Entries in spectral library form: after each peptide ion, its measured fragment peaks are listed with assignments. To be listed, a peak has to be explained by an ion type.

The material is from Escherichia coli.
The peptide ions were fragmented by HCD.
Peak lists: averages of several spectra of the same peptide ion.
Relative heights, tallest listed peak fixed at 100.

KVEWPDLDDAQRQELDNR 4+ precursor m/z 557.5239
159.092	17	imm(W)
175.120	24	y1
213.088	33	PD internal
272.136	14	y2-NH3
289.163	100	y2
316.130	12	EW internal
339.206	6	b3-H2O
357.215	19	b3
404.191	9	y3
441.200	9	PDLD internal
465.743	6	y7++
515.301	10	a4
517.274	10	y4
529.773	15	y8++
543.295	38	b4
565.292	46	y9++
614.287	7	y10-NH3++
622.805	62	y10++
646.318	7	y5
671.312	7	y11-H2O++
671.809	10	y11-NH3++
680.318	77	y11++
728.348	7	y12-NH3++
736.861	28	y12++
755.375	52	b6
774.378	7	y6
794.374	18	y13++
Probability correct: 0.99

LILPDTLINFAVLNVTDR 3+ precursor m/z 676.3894
120.081	100	imm(F)
143.118	9	AV-CO internal
158.093	7	y1-NH3
171.113	6	AV internal
175.119	61	y1
185.165	9	VL-CO internal
186.124	6	NV-CO internal
199.181	100	a2
213.087	15	PD internal
213.160	5	VL internal
214.118	4	NV internal
215.139	5	TL internal
219.113	4	FA internal
227.176	86	b2
234.125	9	NF-CO internal
262.119	8	NF internal
273.119	5	y2-NH3
290.147	7	y2
296.125	18	PDT-H2O internal
314.135	34	PDT internal
333.156	8	NFA internal
340.259	11	b3
374.168	8	y3-NH3
391.193	27	y3
490.263	23	y4
587.279	11	y5-NH3
604.305	70	y5
635.378	7	b6-H2O
654.351	14	PDTLIN internal
700.366	7	y6-NH3
717.390	79	y6
748.464	6	b7-H2O
766.475	18	b7
816.459	60	y7
879.562	5	b8
887.497	41	y8
993.597	9	b9
1034.565	17	y9
1148.607	26	y10
1261.700	8	y11
Probability correct: 0.99

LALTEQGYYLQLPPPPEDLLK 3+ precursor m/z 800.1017
183.150	8	LP-CO internal
185.129	24	b2
195.114	6	PP internal
197.129	6	LT-H2O internal
211.145	7	LP internal
215.140	9	LT internal
249.160	4	YL-CO internal
277.156	4	YL internal
286.177	4	ALT internal
405.216	4	YLQ internal
406.233	15	y7++
439.183	5	PPED internal
454.760	24	y8++
503.286	45	y9++
536.239	4	PPPED internal
633.290	9	PPPPED internal
638.351	4	b6-H2O
656.361	4	b6
665.352	5	PPEDLL internal
713.381	4	b7
714.407	10	y6
811.460	44	y7
858.437	6	b8-H2O
876.451	13	b8
908.516	39	y8
1005.565	100	y9
1021.503	9	b9-H2O
1039.513	18	b9
1118.645	5	y10
1152.594	6	b10
1280.657	6	b11
Probability correct: 0.99